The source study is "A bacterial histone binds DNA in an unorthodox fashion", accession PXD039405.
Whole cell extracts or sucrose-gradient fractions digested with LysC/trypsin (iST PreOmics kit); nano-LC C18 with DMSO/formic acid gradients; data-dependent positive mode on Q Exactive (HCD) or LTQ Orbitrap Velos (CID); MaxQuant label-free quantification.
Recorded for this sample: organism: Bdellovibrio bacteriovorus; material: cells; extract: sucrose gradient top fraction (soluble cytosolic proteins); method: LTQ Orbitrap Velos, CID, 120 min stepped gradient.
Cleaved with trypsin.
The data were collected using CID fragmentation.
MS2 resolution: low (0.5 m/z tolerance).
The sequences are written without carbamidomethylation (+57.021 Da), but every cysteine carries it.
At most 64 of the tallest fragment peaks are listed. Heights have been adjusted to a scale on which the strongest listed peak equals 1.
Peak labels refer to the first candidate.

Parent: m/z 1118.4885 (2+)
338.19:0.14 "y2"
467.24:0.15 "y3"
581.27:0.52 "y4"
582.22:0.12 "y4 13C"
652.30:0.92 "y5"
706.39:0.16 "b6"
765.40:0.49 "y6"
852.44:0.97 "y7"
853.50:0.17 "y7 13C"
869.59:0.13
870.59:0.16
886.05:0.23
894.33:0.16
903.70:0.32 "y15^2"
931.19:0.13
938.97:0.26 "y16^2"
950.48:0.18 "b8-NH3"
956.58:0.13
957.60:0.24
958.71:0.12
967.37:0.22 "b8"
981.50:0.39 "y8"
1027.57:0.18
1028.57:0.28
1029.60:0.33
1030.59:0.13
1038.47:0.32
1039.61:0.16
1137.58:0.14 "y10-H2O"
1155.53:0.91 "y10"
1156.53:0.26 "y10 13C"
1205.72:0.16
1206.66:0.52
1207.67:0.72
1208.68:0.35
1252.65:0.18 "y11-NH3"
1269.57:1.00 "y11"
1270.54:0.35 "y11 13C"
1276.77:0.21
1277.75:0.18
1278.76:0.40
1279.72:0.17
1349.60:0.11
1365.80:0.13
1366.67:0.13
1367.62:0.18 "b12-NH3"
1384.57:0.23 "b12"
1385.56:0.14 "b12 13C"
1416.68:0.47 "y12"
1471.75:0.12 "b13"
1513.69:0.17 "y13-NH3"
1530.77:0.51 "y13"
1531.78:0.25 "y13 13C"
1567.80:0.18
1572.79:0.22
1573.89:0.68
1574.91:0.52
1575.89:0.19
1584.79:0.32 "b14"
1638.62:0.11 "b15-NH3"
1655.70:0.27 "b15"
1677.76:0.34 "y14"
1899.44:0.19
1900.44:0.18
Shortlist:
- VMEAQM[+15.9949]NFNSSESLANEYR, probability 95%
Modified residues: oxidation on M6
Theoretical neutral mass: 2234.9572 Da
Mass error: +2.3 ppm
Share of listed intensity explained: 58%
Bond coverage: 14 of 18
Species: Bdellovibrio bacteriovorus
Observed mass: 2234.962 Da
Stretches of unproven order: V1-E3, Y18-R19